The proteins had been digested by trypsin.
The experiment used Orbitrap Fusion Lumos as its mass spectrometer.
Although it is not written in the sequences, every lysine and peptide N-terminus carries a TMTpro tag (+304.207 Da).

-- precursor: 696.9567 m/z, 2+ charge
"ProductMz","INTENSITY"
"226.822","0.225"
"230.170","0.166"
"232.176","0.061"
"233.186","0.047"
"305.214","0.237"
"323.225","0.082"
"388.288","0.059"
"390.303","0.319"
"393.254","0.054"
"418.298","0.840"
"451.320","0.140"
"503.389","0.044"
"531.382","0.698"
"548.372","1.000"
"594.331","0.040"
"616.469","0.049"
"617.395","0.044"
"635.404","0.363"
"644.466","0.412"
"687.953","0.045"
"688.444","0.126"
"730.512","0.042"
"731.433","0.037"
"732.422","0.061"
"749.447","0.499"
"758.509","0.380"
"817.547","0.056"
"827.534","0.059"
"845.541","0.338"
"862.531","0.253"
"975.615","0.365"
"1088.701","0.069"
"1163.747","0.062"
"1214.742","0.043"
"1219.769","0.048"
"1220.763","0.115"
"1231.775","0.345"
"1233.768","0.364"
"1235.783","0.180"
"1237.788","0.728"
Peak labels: y(1) +K (451.320); y(2) +P (548.372); y(3) +S (635.404); y(4) +N (749.447); y(5) +I (862.531); y(6) +L (975.615); b(1) +I (418.298); b(2) +L (531.382); b(3) +I (644.466); b(4) +N (758.509); b(5) +S (845.541); y(3)-H2O (617.395); y(4)-H2O (731.433); y(4)-NH3 (732.422); b(5)-H2O (827.534); a(1) (390.303); a(2) (503.389); a(3) (616.469); a(4) (730.512); a(5) (817.547); p-H2O 2+ (687.953); p-NH3 2+ (688.444); whole tag (305.214)
Putative peptide: ILINSPK
Posterior probability: 99%
Modifications: only the fixed ones
Elemental formula: C52[13C]14H115N11[15N]4O16
Precursor mass error: -0.6 ppm
Explained intensity: 70%
Bonds covered: 6 of 6
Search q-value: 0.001